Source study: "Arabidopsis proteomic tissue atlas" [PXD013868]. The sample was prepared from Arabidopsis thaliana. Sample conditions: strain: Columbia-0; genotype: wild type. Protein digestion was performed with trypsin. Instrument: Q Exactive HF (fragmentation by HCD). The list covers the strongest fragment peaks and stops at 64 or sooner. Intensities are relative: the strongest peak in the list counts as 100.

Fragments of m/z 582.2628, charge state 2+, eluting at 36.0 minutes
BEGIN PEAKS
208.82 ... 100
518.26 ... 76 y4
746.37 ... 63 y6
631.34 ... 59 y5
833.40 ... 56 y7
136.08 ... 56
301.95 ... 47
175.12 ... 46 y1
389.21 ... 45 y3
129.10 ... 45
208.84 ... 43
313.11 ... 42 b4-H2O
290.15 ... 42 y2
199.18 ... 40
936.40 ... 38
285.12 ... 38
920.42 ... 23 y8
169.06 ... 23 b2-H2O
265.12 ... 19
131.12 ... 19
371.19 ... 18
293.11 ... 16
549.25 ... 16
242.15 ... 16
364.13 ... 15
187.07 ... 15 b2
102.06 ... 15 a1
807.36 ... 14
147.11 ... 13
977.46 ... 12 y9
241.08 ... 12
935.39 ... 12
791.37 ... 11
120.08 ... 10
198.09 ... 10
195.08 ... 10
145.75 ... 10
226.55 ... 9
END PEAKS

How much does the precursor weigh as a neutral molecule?
From (m/z − 1.00728) × 2 we get 1162.511 Da.

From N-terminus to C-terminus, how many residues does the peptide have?
The peptide is 11 residues long.

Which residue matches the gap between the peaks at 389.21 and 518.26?
They sit 129.05 apart, and that matches glutamate (E) (residue mass 129.04).

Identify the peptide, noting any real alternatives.
EGGSSDLEVDR, probability 99%

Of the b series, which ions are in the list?
b2.

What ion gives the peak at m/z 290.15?
m/z 290.15 represents y2, namely the last 2 residues (DR), charge 1+.

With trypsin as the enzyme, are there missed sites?
No missed cleavages.

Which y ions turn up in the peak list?
y1, y2, y3, y4, y5, y6, y7, y8 and y9.